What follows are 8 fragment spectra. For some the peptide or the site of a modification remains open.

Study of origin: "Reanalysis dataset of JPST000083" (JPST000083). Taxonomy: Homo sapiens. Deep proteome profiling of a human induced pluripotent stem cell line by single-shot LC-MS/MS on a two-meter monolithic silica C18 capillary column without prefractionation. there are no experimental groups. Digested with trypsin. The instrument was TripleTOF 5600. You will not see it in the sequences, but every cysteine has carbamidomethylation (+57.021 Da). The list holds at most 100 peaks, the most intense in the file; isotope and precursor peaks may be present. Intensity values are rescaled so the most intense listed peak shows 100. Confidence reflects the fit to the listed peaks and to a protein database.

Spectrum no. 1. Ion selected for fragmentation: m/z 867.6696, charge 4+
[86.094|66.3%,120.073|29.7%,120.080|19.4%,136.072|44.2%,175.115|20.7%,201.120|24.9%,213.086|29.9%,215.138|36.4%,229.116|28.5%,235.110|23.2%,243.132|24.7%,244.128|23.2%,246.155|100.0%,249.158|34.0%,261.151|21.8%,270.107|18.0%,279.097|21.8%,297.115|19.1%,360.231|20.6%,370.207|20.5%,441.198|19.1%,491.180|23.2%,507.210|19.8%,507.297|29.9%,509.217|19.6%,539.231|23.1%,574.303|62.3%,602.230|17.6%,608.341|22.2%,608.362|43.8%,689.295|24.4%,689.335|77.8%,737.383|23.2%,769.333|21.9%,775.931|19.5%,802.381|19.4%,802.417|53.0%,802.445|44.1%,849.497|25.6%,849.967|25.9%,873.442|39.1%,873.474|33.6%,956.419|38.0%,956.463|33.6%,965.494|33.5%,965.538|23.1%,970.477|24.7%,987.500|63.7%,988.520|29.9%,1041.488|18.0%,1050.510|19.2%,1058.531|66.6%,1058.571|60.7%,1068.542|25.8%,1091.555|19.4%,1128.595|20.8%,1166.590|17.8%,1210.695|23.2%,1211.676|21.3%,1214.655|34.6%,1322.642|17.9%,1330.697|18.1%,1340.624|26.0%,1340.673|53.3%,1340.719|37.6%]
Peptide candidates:
- EIIQQGPDWLELSEMTEQPDYDLETFVNK (prob. 90%)
Precursor error: +10.6 ppm | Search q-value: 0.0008 | Precursor neutral mass: 3466.649 Da | Residues whose order the peaks leave open: E1-I2, I3-Q18, P19-Y21, D22-L23, N28-K29
Interpreted peaks: [(261.151, "y2 +NK"), (360.231, "y3 +V"), (507.297, "y4 +F"), (608.341, "y5 +T"), (737.383, "y6 +E"), (965.494, "y8 +DL"), (1340.624, "y11 +PDY"), (243.132, "b2 +EI"), (244.128, "y2-NH3"), (1322.642, "y11-H2O"), (1050.510, "b9-NH3"), (215.138, "a2"), (86.094, "immonium L/I"), (120.080, "immonium F")]

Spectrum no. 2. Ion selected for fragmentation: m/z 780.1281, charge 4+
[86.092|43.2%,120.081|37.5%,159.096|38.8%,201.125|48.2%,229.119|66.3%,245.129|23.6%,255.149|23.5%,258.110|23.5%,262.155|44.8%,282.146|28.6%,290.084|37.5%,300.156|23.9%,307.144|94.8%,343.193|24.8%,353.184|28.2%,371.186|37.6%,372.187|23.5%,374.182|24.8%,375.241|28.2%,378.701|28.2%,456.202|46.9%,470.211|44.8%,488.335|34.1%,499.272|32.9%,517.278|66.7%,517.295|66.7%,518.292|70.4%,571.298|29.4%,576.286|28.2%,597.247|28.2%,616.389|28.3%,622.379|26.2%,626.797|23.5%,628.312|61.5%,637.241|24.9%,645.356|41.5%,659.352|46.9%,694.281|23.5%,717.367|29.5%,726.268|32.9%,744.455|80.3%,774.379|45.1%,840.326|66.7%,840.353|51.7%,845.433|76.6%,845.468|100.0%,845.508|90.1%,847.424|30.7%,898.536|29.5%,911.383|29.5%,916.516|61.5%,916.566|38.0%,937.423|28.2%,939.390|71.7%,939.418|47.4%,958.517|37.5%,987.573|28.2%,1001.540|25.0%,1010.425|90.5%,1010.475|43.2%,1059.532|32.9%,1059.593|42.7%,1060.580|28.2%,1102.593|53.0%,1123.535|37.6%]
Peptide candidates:
- TQDHDENVALEACEFWLTLAEQPICK (prob. 90%)
Precursor error: +19.7 ppm | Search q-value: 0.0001 | Precursor neutral mass: 3116.483 Da | Residues whose order the peaks leave open: T1-E6, L10-L17, E21-Q22, P23-I24, C25-K26
Interpreted peaks: [(307.144, "y2 +CK"), (517.278, "y4 +PI"), (774.379, "y6 +EQ"), (845.433, "y7 +A"), (958.517, "y8 +L"), (1059.532, "y9 +T"), (726.268, "b6"), (840.326, "b7 +N"), (939.390, "b8 +V"), (1010.425, "b9 +A"), (499.272, "y4-H2O"), (628.312, "y5-NH3"), (911.383, "a8"), (576.286, "internal EFWL"), (120.081, "immonium F")]

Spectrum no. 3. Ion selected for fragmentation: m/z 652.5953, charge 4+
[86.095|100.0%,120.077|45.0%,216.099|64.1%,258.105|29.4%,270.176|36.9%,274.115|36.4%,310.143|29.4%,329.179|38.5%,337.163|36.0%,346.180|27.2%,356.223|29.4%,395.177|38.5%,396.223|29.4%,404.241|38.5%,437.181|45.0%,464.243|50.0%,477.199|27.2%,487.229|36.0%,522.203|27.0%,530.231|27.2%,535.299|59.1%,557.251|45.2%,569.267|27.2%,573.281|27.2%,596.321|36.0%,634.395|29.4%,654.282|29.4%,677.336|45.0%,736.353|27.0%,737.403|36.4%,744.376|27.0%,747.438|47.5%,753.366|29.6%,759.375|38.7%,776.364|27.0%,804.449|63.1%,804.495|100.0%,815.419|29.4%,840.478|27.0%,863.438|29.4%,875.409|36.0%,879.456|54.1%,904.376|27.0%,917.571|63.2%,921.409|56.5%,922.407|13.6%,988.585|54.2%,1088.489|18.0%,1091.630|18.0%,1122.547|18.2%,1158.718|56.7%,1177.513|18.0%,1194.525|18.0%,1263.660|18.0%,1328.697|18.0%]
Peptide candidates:
- TNLYQDDAVTGEAAGLALGLVMLGSK (prob. 90%)
Precursor error: +9.9 ppm | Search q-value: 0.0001 | Precursor neutral mass: 2606.352 Da | Residues whose order the peaks leave open: T1-N2, Y4-A8, V9-L16, A17-L18, L20-V21, M22-K26
Interpreted peaks: [(535.299, "y5"), (747.438, "y7 +LV"), (804.449, "y8 +G"), (988.585, "y10 +AL"), (216.099, "b2 +TN"), (329.179, "b3 +L"), (921.409, "b8"), (904.376, "b8-NH3"), (86.095, "immonium L/I"), (922.407, "b8 isotope")]

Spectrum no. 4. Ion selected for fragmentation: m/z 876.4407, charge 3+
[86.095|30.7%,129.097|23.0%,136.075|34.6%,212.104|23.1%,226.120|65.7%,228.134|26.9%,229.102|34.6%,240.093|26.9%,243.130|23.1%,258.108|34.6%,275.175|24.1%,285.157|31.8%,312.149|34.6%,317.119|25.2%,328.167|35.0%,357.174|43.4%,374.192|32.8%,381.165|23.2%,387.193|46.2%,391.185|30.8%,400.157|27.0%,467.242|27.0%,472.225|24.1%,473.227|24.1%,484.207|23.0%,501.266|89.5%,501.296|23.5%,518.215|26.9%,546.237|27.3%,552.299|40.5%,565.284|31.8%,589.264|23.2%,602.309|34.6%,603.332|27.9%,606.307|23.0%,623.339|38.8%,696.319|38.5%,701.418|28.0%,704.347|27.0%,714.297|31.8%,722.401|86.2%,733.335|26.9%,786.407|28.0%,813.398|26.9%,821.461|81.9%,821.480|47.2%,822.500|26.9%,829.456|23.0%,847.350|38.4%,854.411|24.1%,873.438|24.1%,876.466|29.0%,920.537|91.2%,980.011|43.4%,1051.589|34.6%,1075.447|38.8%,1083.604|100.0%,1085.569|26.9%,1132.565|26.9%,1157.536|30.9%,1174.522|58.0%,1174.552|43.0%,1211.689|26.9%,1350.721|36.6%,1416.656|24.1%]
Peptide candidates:
- SGGDQTSVDPMVLEQYVVVANYQK (prob. 90%)
Precursor error: +15.9 ppm | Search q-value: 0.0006 | Precursor neutral mass: 2626.300 Da | Residues whose order the peaks leave open: S1-D4, Q5-D9, P10-M11, L13-E14, V19-Y22, Q23-K24
Interpreted peaks: [(275.175, "y2 +QK"), (722.401, "y6"), (821.461, "y7 +V"), (920.537, "y8 +V"), (1083.604, "y9 +Y"), (317.119, "b4"), (847.350, "b9"), (1075.447, "b11 +PM"), (1174.522, "b12 +V"), (1416.656, "b14 +LE"), (606.307, "y5-NH3"), (285.157, "internal VAN"), (86.095, "immonium L/I"), (136.075, "immonium Y")]

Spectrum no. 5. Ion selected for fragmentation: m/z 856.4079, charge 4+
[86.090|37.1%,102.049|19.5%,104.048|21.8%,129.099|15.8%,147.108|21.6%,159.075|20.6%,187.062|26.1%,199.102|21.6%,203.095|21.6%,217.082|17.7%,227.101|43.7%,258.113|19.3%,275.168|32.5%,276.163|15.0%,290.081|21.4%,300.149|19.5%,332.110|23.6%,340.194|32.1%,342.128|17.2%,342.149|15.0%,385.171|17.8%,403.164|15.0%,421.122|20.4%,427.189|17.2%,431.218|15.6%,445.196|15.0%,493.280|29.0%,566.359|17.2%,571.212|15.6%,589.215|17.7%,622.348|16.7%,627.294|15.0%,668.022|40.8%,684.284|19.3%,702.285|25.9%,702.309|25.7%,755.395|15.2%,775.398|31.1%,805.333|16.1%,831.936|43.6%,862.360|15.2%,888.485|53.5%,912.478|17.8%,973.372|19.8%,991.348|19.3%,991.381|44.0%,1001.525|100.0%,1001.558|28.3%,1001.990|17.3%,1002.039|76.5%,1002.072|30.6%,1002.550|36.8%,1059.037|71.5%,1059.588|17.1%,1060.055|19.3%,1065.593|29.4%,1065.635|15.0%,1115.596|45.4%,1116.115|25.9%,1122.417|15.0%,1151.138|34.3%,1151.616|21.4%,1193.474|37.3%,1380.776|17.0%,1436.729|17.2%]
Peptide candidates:
- GEASEDLCEMALDPELLLLRDDGEEEFAGAK (prob. 90%)
Precursor error: +14.1 ppm | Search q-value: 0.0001 | Precursor neutral mass: 3421.602 Da | Residues whose order the peaks leave open: G1-A3, S4-D6, C8-E9, P14-E15, L18-E26, F27-A28, G29-K31
Interpreted peaks: [(275.168, "y3 +GAK"), (493.280, "y5 +FA"), (775.398, "y14^2+"), (831.936, "y15^2+ +L"), (888.485, "y16^2+ +L"), (1001.525, "y18^2+ +PE"), (668.022, "y18^3+"), (1059.037, "y19^2+ +D"), (1115.596, "y20^2+ +L"), (258.113, "b3 +GEA"), (589.215, "b6 +SED"), (702.285, "b7 +L"), (991.381, "b9 +CE"), (1122.417, "b10 +M"), (1193.474, "b11 +A"), (571.212, "b6-H2O"), (684.284, "b7-H2O"), (973.372, "b9-H2O"), (159.075, "a2"), (332.110, "internal SED"), (445.196, "internal SEDL"), (566.359, "internal PELLL")]

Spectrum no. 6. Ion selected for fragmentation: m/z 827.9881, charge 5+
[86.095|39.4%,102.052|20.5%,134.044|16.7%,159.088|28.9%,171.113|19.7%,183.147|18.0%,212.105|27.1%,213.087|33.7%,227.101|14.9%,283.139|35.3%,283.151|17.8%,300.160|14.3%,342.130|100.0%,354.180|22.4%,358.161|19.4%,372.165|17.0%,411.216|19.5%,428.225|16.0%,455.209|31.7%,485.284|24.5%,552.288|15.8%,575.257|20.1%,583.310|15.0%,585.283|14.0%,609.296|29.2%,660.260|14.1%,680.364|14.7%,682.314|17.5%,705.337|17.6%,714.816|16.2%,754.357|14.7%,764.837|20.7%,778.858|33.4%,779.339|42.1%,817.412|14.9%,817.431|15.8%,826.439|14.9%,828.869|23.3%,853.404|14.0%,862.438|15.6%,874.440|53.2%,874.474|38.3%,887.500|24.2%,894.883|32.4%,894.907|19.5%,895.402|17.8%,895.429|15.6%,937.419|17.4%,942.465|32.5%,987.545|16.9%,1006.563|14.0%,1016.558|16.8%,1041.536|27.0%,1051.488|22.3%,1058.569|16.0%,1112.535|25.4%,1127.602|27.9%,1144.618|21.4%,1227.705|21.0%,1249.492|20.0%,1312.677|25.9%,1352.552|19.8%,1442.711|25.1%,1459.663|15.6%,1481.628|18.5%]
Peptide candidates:
- LGLGIDEDEVAAEEPNAAVPDEIPPLEGDEDASRMEEVD (prob. 60%)
Precursor neutral mass: 4134.904 Da
Interpreted peaks: [(134.044, "y1 +D"), (1352.552, "y12"), (894.883, "y16^2+"), (171.113, "b2 +LG"), (1112.535, "b11"), (680.364, "b7-H2O"), (86.095, "immonium L/I")]

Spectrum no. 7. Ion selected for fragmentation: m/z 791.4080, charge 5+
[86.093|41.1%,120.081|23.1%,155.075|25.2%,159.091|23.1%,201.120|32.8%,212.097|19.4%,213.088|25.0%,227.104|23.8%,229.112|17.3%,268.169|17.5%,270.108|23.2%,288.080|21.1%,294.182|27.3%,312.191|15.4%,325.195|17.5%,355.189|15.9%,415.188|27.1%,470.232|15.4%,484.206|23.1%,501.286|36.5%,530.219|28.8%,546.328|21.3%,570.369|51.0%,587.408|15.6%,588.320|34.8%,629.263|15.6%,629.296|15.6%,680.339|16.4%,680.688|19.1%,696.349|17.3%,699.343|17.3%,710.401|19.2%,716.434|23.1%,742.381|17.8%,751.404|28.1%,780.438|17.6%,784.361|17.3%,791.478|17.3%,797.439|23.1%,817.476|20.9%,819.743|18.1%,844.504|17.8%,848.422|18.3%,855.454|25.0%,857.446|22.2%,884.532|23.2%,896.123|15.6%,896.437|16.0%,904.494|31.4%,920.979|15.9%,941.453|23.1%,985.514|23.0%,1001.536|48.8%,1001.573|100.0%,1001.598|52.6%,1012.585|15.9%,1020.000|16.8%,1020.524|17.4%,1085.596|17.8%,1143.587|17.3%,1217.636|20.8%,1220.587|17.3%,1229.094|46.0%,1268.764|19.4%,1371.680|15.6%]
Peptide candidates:
- RFLELGKEEDFHPELESLDGDLDPGLPSTEDVILK (prob. 60%)
Precursor neutral mass: 3952.004 Da
Interpreted peaks: [(716.434, "y6"), (817.476, "y7 +T"), (904.494, "y8 +S"), (1001.536, "y9 +P"), (501.286, "y9^2+"), (844.504, "b7"), (325.195, "b8^3+ +E"), (1217.636, "b10 +ED"), (920.979, "b15^2+"), (985.514, "b16^2+ +E"), (1229.094, "b21^2+"), (819.743, "b21^3+"), (797.439, "y15-H2O^2+"), (742.381, "b12-H2O^2+"), (1020.000, "b17-H2O^2+"), (1220.587, "b21-NH3^2+"), (268.169, "internal PGL"), (415.188, "internal PSTE"), (120.081, "immonium F")]

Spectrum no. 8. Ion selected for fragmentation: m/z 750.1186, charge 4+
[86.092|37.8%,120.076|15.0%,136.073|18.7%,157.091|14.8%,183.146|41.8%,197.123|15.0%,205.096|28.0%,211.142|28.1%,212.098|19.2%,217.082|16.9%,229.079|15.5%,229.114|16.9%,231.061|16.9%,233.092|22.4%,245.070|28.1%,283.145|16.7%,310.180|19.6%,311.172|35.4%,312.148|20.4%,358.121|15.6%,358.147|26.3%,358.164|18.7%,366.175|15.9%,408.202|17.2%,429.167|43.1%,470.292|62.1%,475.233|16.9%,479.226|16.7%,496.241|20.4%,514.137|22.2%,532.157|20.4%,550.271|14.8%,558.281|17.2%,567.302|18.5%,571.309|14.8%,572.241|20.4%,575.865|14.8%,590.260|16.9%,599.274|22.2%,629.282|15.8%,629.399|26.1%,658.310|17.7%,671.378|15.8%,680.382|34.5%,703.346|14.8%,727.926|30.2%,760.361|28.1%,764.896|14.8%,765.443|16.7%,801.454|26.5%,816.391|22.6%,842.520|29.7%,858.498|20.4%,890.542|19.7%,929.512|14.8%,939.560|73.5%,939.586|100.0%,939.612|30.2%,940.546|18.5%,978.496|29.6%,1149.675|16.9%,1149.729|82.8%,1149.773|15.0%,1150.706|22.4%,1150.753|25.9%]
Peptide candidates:
- TMLEDLGMDDEGDDDPVPLPNVNAAILK (prob. 90%)
Precursor error: +15.3 ppm | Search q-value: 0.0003 | Precursor neutral mass: 2996.445 Da | Residues whose order the peaks leave open: T1-M2, L3-E4, M8-V17, P18-L19, N21-V22, N23-K28
Interpreted peaks: [(629.399, "y6"), (842.520, "y8 +NV"), (939.560, "y9 +P"), (470.292, "y9^2+"), (1149.729, "y11 +PL"), (233.092, "b2 +TM"), (475.233, "b4 +LE"), (590.260, "b5 +D"), (703.346, "b6 +L"), (760.361, "b7 +G"), (572.241, "b5-H2O"), (205.096, "a2")]